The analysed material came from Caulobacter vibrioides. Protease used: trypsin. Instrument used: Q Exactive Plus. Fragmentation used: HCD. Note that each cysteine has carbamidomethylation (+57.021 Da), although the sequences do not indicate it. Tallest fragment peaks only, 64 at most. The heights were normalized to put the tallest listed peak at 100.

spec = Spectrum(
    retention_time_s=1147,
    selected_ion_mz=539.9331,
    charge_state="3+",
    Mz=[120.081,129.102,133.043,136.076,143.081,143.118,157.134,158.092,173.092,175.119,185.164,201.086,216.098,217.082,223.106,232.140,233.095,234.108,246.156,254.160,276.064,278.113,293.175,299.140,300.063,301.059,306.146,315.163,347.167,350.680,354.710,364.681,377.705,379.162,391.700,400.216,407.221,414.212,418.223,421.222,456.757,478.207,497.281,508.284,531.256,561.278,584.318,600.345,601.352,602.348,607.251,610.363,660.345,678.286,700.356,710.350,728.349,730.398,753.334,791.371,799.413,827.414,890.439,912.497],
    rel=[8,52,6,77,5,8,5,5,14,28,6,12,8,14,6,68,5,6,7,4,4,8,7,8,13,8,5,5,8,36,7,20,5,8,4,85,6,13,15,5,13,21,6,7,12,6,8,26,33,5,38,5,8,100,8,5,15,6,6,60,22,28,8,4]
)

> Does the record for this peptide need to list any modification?
No reportable modification.

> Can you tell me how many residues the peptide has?
Residues: 14.

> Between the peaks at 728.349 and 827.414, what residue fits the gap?
A gap of 99.065 fits valine (V), residue mass 99.068.

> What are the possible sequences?
* RPKDCAVIAEMDGR | high, 99%

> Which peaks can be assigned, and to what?
- imm. C(cam), 133.04
- y1-17, 158.09
- int AE-28, 173.09
- y1, 175.12
- int AE, 201.09
- y2, 232.14
- b2, 254.16
- int DC, 276.06
- y3, 347.17
- b6^2+, 364.68
- b7^2+, 414.21
- y4, 478.21
- b4, 497.28
- y5, 607.25
- y6, 678.29
- a6, 700.36
- b6, 728.35
- y7, 791.37
- b7, 827.41
- y8, 890.44